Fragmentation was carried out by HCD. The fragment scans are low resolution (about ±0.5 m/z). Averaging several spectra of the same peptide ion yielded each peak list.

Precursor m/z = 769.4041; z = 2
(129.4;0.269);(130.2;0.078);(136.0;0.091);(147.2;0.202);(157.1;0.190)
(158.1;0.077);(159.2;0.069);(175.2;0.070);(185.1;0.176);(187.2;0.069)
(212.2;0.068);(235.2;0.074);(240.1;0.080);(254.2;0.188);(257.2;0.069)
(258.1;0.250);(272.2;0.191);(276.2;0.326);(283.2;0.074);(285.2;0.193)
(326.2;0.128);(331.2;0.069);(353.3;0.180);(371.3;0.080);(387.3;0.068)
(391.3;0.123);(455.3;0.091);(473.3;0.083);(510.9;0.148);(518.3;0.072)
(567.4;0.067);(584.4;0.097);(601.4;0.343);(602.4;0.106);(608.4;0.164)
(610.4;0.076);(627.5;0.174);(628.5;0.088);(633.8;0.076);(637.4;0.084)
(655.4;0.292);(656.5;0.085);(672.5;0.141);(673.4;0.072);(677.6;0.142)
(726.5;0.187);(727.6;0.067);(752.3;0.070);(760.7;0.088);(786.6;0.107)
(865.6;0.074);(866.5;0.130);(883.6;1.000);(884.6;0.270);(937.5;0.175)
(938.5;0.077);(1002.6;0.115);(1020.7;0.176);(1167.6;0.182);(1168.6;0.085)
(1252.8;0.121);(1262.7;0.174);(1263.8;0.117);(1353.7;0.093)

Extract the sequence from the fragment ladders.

For precursor m/z 769.4041 and charge 2+: neutral mass 1536.794 Da.

y series, read from the C-terminus, beginning at water plus a proton (19.018):
y1 147.2: +128.2 = K/Q
y2 276.2: +129.0 = E
y3 391.3: +115.1 = D
y5 601.4: +210.1 = a gap (could be L/I + P, in either order)
y6 672.5: +71.1 = A
y7 786.6: +114.1 = N
y8 883.6: +97.0 = P
y9 1020.7: +137.1 = H
y10 1167.6: +146.9 = F
y ion 1353.7: +186.1 = a gap (could be W, or A + D, or E + G, or S + V, in either order)
Step from the last y ion to MH+: 184.1 = a gap (could be A + L/I, or P + S, in either order)

Series: b; read from: N-terminus; start: a proton (1.007):
b2 185.1: +184.1 = a gap (could be A + L/I, or P + S, in either order)
b3 272.2: +87.1 = S
b4 371.3: +99.1 = V
b5 518.3: +147.0 = F
b6 655.4: +137.1 = H
b8 866.5: +211.1 = a gap (could be N + P, in either order)
b9 937.5: +71.0 = A
b ion 1262.7: +325.2 = residues left unassigned
The gap from the last b ion to the whole peptide (MH+, less water) is 257.1, which corresponds to a gap (could be A + W, or E + K/Q, or R + T, in either order)

These steps get as far as [gap 184.1]SVFHPNA[gap 210.1]DE(K/Q), leaving the gaps open.

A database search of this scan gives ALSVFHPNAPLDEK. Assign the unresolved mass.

184.1 Da is AL, whose residues add up to 184.121.
210.1 Da is PL, whose residues add up to 210.137.
The whole peptide comes to 1536.794 Da, against 1536.794 measured.

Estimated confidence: near certain, 99%
Assigned peaks: 147.2 y1+; 276.2 y2+; 391.3 y3+; 601.4 y5+; 672.5 y6+; 786.6 y7+; 883.6 y8+; 1020.7 y9+; 510.9 y9++; 1167.6 y10+; 633.8 y11++; 1353.7 y12+; 677.6 y12++; 185.1 b2+; 272.2 b3+; 371.3 b4+; 518.3 b5+; 655.4 b6+; 866.5 b8+; 937.5 b9+; 1262.7 b12+; 258.1 y2-H2O+; 865.6 y8-H2O+; 1002.6 y9-H2O+; 254.2 b3-H2O+; 353.3 b4-H2O+; 637.4 b6-H2O+; 157.1 a2+; 627.5 a6+; 584.4 y5-NH3+ or y10++; 760.7 parent-H2O++; 602.4 y5+ isotope; 656.5 b6+ isotope; 673.4 y6+ isotope; 884.6 y8+ isotope; 938.5 b9+ isotope; 1168.6 y10+ isotope; 1263.8 b12+ isotope